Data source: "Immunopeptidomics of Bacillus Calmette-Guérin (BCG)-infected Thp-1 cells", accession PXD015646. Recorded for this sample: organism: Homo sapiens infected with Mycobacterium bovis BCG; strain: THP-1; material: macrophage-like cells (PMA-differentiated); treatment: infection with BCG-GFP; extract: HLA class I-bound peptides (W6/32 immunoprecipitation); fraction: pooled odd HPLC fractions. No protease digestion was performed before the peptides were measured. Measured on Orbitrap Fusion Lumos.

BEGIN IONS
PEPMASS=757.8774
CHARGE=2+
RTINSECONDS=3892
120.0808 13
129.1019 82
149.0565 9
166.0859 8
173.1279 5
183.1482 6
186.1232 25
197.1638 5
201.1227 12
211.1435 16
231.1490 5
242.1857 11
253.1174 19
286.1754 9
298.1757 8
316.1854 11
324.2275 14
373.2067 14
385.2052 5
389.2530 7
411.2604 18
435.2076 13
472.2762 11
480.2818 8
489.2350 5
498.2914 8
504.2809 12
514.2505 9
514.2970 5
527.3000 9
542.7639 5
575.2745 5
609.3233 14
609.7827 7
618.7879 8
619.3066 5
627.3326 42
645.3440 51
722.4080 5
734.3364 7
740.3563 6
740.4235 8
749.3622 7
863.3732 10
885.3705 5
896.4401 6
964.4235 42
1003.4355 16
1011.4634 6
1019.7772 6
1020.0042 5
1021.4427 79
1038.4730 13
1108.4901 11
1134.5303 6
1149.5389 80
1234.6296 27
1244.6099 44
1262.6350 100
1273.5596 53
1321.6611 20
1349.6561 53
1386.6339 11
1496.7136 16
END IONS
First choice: KLFDDDETGKISF
Match confidence: 90%
Lower-ranked matches: none
Molecular formula: C68H103N15O24; Mass error: +6.7 ppm; Cleavages seen: 12 of 12; Neutral mass: 1513.740 Da; Order taken from the database: none
Assignments: 166.0859 [y1]; 253.1174 [y2]; 896.4401 [y8]; 1011.4634 [y9]; 1273.5596 [y11]; 1386.6339 [y12]; 242.1857 [b2]; 389.2530 [b3]; 504.2809 [b4]; 619.3066 [b5]; 734.3364 [b6]; 863.3732 [b7]; 964.4235 [b8]; 1021.4427 [b9]; 1149.5389 [b10]; 575.2745 [b10²⁺]; 1262.6350 [b11]; 1349.6561 [b12]; 1108.4901 [y10-H2O]; 1003.4355 [b9-H2O]; 1244.6099 [b11-H2O]; 1234.6296 [a11]; 1321.6611 [a12]; 749.3622 [prec-NH3²⁺]; 173.1279 [int IS-CO]; 186.1232 [int GK]; 201.1227 [int IS]; 120.0808 [Imm-F]